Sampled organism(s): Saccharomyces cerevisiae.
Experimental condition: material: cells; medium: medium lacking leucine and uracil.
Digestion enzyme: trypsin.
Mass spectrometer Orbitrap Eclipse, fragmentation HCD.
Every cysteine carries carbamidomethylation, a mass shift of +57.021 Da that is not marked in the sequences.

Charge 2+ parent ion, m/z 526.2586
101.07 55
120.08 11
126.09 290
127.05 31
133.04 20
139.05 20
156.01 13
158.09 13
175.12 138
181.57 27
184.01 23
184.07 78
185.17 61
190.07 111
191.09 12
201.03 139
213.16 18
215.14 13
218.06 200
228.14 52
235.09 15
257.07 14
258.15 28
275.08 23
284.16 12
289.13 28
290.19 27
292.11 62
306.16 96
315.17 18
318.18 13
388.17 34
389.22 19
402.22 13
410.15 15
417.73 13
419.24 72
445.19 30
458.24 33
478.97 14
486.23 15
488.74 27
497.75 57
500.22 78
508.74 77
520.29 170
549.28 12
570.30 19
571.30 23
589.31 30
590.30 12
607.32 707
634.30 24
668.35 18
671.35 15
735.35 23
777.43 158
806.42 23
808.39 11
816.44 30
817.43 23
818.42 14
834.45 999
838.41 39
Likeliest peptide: GCGK(ac)STLMR
Confidence: very high, 99%
Next best: none found
Elemental formula: C41H74N14O14S2
Share of listed intensity explained: 76%
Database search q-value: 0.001
From protein: Elongation factor 3A (YEF3, P16521)
Location: 466-474
Taxon: Saccharomyces cerevisiae
Specificity: one end was not made by the enzyme
Identified fragments: y7+ 834.45, y5+ 607.32, imm(K(ac)-NH3) 126.09, b2+ 218.06, y4+ 520.29, y6+ 777.43, y1+ 175.12, a2+ 190.07, y2+ 306.16, y3+ 419.24, y8++ 497.75, GK(ac) internal 228.14, CGK(ac) internal 388.17, y5-H2O+ 589.31, b4+ 445.19, y7-H2O+ 816.44, K(ac)S internal 258.15, y2-NH3+ 289.13, y8-H2O++ 488.74, y7-NH3+ 817.43, b3+ 275.08, imm(C(cam)) 133.04, y6++ 389.22, GK(ac)S internal 315.17, b3-H2O+ 257.07, TL internal 215.14, y3-NH3+ 402.22, y1-NH3+ 158.09, y7++ 417.73, y5-NH3+ 590.30